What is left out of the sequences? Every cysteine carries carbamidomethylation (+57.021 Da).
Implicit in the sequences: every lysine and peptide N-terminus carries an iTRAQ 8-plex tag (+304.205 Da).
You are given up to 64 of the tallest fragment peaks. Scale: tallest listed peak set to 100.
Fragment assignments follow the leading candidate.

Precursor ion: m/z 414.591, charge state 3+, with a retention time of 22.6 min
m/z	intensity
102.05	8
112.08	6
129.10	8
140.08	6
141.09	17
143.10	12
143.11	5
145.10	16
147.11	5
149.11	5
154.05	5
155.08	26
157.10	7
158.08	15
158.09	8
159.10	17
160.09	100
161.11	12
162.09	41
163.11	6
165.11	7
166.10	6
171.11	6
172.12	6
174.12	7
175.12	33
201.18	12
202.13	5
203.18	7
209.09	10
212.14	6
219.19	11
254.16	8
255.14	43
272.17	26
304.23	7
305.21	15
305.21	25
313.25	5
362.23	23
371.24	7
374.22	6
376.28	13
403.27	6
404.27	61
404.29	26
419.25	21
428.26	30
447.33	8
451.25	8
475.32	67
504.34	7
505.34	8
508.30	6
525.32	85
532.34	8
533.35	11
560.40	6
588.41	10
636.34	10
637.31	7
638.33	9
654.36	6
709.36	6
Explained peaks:
* 175.12 = y1 +R
* 272.17 = y2 +P
* 371.24 = y3 +V
* 428.26 = y4 +G
* 525.32 = y5 +P
* 654.36 = y6 +E
* 404.27 = b1 +V
* 475.32 = b2 +A
* 588.41 = b3 +I
* 158.09 = y1-NH3
* 255.14 = y2-NH3
* 636.34 = y6-H2O
* 376.28 = a1
* 447.33 = a2
* 560.40 = a3
* 155.08 = int PG
* 157.10 = int GV
* 102.05 = E immonium
Match: VAIEPGVPR
Est. probability: 0.90
Molecular formula: C49[13C]7H96N15[15N]O15 | Matched intensity: 44% | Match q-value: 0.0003 | Protein: Sorbitol dehydrogenase (Sord, Q64442) | Taxon: Mus musculus | Precursor neutral mass: 1240.751 Da

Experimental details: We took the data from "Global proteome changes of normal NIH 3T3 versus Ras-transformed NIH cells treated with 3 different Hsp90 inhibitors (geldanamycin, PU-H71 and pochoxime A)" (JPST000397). The sample analysed here came from Mus musculus. Sample conditions: material: cultured fibroblast cells; time: 24 h treatment; medium: DMEM with 10% fetal bovine serum; mixed in run: normal NIH-3T3 and Ras-transformed NIH-3T3 cells treated with vehicle (DMSO), geldanamycin, PU-H71 or pochoxime A. The protease here was trypsin. What were the spectra measured on? TripleTOF 5600.